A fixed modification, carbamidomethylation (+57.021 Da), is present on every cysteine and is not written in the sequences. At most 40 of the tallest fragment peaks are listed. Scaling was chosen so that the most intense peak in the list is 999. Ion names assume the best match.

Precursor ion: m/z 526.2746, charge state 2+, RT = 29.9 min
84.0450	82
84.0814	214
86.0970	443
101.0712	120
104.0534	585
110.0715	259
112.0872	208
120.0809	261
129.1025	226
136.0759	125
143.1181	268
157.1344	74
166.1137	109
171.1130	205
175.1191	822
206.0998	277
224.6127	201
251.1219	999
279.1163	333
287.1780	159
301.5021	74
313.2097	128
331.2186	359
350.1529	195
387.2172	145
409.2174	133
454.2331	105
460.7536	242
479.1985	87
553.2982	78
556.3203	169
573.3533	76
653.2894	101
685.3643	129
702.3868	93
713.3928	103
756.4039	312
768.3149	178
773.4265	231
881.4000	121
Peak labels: 84.0450 -> immonium E-H2O; 86.0970 -> immonium L/I; 104.0534 -> immonium M; 112.0872 -> immonium R-NH3; 120.0809 -> immonium F; 175.1191 -> y1; 251.1219 -> a2; 279.1163 -> b2; 287.1780 -> y4(2+); 313.2097 -> y2-H2O; 331.2186 -> y2; 350.1529 -> b3; 387.2172 -> y6(2+); 460.7536 -> y7(2+); 479.1985 -> b4; 556.3203 -> y4-NH3; 573.3533 -> y4; 685.3643 -> y5-NH3; 702.3868 -> y5; 756.4039 -> y6-NH3; 773.4265 -> y6
Putative peptide: MFAEIERR [confident, 99%]
Elemental formula: C45H74N14O13S | Precursor error: +6.3 ppm | Bond coverage: 6 of 7 | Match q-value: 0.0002 | Neutral mass: 1050.535 Da | Order not shown by the fragments: I5-E6

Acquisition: The sample is from Streptomyces peucetius subsp. caesius. The digesting enzyme was trypsin. Fragment spectra were generated by HCD and measured on Q Exactive HF.